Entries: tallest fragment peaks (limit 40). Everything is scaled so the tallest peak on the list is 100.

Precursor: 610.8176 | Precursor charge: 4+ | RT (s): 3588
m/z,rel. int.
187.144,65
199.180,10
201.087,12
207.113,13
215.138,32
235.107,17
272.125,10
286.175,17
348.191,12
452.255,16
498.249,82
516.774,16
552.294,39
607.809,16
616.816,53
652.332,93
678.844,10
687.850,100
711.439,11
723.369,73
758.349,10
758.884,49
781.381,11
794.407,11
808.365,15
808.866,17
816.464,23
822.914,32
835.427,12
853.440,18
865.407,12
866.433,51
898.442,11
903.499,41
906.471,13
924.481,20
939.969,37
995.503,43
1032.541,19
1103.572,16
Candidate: TLAYLFSGAAAAAEAESGGGGGKKGAK (confidence 99%)
Mods: none
Molecular formula: C106H170N30O36
Precursor error: +0.8 ppm
Cleavages seen: 15 of 26
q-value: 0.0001
Source protein: Myosin-1 (Myh1, Q5SX40)
Residues: 619-645
Protein's organism: Mus musculus
Precursor neutral mass: 2439.241 Da
Order not shown by the fragments: T1-L2, Y4-L5, G18-K27
Fragment assignments: y16++ 687.850, y15++ 652.332, y17++ 723.369, a2 187.144, y14++ 616.816, y21++ 866.433, y18++ 758.884, y11 903.499, y13++ 552.294, y22++ 939.969, y20++ 822.914, b2 215.138, y10 816.464, b9 924.481, y12 1032.541, b8 853.440, b3 286.175, int. AY 235.107, y12++ 516.774, y13 1103.572, y11++ 452.255, y14-H2O++ 607.809, int. AY-CO 207.113, b9-H2O 906.471, int. AE 201.087, b8-H2O 835.427, int. LAY 348.191, y19++ 794.407, y16-H2O++ 678.844, int. AAE 272.125

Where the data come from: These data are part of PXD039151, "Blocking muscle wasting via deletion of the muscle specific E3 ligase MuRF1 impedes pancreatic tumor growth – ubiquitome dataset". Sampled organism(s): Mus musculus. Recorded for this sample: material: tibialis anterior muscle (pooled); extract: diGly (K-ε-GG) ubiquitin remnant peptide enrichment. Cleavage enzyme: trypsin. Run on Orbitrap Fusion Lumos, fragmented with HCD.